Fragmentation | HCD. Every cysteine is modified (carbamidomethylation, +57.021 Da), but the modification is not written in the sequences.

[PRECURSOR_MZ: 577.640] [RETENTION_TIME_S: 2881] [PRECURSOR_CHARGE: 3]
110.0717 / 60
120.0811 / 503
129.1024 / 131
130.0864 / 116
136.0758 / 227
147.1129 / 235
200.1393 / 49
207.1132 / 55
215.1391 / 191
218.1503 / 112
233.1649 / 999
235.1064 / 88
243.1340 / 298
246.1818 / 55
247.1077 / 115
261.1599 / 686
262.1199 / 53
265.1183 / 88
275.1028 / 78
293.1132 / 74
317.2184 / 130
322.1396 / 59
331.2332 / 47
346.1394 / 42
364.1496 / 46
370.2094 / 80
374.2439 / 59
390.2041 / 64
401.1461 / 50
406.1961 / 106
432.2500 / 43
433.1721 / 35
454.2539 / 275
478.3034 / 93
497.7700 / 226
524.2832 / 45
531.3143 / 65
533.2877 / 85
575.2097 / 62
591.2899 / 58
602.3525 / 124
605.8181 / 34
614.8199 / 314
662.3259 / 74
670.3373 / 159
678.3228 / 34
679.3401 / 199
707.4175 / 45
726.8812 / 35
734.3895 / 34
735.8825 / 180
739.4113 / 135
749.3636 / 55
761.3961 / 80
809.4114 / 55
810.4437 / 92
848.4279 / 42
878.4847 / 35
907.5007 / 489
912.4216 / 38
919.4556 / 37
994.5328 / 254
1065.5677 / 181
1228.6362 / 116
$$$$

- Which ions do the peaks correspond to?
  y1+ +K at 147.1129 | y2+ +V at 246.1818 | y3+ +A at 317.2184 | y4+ +D at 432.2500 | y5+ +V at 531.3143 | y6+ +A at 602.3525 | y7+ +H at 739.4113 | y7++ at 370.2094 | y8+ +A at 810.4437 | y9+ +P at 907.5007 | y9++ at 454.2539 | y10+ +S at 994.5328 | y10++ at 497.7700 | y11+ +A at 1065.5677 | y11++ at 533.2877 | y12+ +Y at 1228.6362 | y12++ at 614.8199 | y13++ +E at 679.3401 | y14++ +L at 735.8825 | y15++ +F at 809.4114 | b2+ +IF at 261.1599 | b3+ +L at 374.2439 | y1-H2O+ at 129.1024 | y1-NH3+ at 130.0864 | y11-H2O++ at 524.2832 | y12-H2O++ at 605.8181 | y13-H2O++ at 670.3373 | y14-H2O++ at 726.8812 | a2+ at 233.1649 | internal YA-CO at 207.1132 | internal LE-CO at 215.1391 | internal YA at 235.1064 | internal LE at 243.1340 | internal EY-CO at 265.1183 | internal EY-H2O at 275.1028 | internal EY at 293.1132 | internal YAS at 322.1396 | internal EYA-H2O at 346.1394 | internal EYA at 364.1496 | internal FLE at 390.2041 | internal LEY at 406.1961 | internal PAHAVD at 591.2899 | H immonium at 110.0717 | F immonium at 120.0811 | Y immonium at 136.0758

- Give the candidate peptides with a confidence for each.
  IFLEYASPAHAVDAVK, firm

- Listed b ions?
  b2 and b3.

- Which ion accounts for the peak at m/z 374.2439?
  mz=374.2439; ion=b3+; description=the first 3 residues (IFL), charge 1+

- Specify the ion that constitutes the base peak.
  m/z 233.1649 is labelled a2+, which refers to the first 2 residues (IF), charge 1+, minus CO.